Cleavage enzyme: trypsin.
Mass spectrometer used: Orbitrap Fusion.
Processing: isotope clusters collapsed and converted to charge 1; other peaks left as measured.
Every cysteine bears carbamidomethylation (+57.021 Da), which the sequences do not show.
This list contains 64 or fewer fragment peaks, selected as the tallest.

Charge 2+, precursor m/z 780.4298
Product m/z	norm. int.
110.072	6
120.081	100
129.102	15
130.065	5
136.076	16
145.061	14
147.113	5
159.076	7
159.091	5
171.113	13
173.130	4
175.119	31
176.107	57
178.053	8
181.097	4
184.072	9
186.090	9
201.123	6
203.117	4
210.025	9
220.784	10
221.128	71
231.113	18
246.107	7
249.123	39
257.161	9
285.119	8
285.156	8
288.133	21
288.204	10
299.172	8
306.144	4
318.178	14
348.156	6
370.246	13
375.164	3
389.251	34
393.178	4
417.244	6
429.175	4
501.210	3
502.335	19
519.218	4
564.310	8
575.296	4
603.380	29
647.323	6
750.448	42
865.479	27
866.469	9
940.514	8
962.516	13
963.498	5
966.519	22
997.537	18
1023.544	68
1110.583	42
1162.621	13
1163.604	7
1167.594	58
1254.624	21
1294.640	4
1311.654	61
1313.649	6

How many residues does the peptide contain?
Number of residues: 16.

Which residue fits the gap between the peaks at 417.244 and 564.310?
The spacing of 147.066 matches phenylalanine (F), whose residue mass is 147.068.

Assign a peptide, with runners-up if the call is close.
- IGAGVSLGQNVFVGNK [99%]

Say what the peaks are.
ion	m/z
immonium F	120.081
y1-H2O	129.102
y1	147.113
b2	171.113
b4	299.172
y3	318.178
y4	417.244
y5	564.310
y9	962.516
y11	1162.621